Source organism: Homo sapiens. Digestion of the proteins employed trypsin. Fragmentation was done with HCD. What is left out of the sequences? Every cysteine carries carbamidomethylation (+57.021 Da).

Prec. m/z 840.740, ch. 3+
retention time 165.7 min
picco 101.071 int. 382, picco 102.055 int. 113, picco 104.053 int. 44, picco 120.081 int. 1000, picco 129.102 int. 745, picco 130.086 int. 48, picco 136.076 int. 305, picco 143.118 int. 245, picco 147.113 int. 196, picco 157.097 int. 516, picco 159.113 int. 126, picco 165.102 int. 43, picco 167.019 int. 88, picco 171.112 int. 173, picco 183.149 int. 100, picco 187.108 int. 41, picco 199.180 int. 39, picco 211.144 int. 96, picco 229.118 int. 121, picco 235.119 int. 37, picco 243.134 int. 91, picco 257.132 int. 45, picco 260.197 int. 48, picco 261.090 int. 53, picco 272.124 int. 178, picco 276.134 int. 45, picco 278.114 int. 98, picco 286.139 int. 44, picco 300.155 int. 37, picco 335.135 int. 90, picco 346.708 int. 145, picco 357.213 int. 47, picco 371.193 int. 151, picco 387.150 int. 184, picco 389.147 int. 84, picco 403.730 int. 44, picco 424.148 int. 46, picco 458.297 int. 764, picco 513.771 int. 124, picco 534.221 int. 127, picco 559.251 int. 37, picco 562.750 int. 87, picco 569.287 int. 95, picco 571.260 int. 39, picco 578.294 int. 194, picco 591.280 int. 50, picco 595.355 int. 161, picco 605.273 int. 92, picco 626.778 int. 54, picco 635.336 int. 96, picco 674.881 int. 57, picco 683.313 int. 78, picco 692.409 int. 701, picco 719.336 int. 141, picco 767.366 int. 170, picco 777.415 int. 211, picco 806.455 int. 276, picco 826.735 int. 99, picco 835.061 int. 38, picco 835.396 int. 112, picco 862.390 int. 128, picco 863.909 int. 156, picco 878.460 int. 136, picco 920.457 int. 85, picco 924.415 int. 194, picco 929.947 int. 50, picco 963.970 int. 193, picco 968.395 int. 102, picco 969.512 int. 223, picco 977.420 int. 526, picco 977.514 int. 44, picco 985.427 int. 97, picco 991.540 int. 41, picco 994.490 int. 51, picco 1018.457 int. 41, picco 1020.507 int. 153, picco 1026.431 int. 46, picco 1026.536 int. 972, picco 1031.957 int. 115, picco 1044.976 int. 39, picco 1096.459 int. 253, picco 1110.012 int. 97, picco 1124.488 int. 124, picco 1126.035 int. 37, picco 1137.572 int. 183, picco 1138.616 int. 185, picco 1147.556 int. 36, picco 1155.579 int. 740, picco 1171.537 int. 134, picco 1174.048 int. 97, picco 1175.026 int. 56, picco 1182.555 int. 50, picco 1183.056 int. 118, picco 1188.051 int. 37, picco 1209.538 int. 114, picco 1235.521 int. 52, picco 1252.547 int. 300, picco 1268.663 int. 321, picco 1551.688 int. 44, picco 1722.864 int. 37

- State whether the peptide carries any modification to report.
  Yes. Modification list: carbamylation on the N-terminus.

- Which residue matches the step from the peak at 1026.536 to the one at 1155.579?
  Subtraction gives 129.043, which matches the residue mass of glutamate (E) (129.043).

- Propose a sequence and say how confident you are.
  * [+43.0058]-IDDFKAEDFQIEGYNPHPTIK: 99%

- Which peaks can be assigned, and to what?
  {"imm Q": 101.071, "imm E": 102.055, "imm F": 120.081, "a1": 129.102, "y1-NH3": 130.086, "imm Y": 136.076, "y1": 147.113, "b1": 157.097, "internal PH": 235.119, "internal IE": 243.134, "y2": 260.197, "b2": 272.124, "internal FQ": 276.134, "internal YN": 278.114, "internal IEG": 300.155, "internal GYN": 335.135, "y6++": 346.708, "internal QIE": 371.193, "b3": 387.150, "y7++": 403.730, "y4": 458.297, "y9++": 513.771, "b4": 534.221, "b9++": 562.750, "y10-H2O++": 569.287, "y10++": 578.294, "y5": 595.355, "b10++": 626.778, "b11++": 683.313, "y6": 692.409, "y7": 806.455, "p-NH3+++": 835.061, "b7": 862.390, "y16++": 929.947, "y8": 969.512, "b8": 977.420, "y9": 1026.536, "b17++": 1031.957, "b9": 1124.488, "y10-H2O": 1137.572, "y10": 1155.579, "y20-NH3++": 1174.048, "y20++": 1182.555, "y20++ 13C": 1183.056, "b10-NH3": 1235.521, "b10": 1252.547, "y11": 1268.663, "b13": 1551.688}

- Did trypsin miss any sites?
  Total missed: 1 (after K5).

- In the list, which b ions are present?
  b1, b2, b3, b4, b7, b8, b9, b10, b11, b13 and b17.